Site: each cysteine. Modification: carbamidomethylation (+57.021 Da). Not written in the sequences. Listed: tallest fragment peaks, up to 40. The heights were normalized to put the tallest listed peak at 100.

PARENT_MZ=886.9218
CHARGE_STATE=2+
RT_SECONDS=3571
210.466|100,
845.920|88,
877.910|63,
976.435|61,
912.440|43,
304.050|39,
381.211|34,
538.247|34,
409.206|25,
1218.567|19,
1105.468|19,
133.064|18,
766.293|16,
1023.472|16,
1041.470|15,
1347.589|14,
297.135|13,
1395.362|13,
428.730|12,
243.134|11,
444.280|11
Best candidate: QPSLELEPLAEDEM(ox)R
Conf.: 0.90
Modified residues: oxidation on M14; Calculated mass: 1771.8298 Da; Backbone bonds with an ion: 4 of 14; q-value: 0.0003; Taxon: Toxoplasma gondii
Annotation: y6 = 766.293; y8 = 976.435; y9 = 1105.468; y11 = 1347.589; y9-CH4SO = 1041.470; b4-NH3 = 409.206; b5-NH3 = 538.247; p-H2O 2+ = 877.910

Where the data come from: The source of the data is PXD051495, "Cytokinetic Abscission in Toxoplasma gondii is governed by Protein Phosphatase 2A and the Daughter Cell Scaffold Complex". The sample material stems from Toxoplasma gondii. Protein cleavage by trypsin. Measured on Q Exactive HF.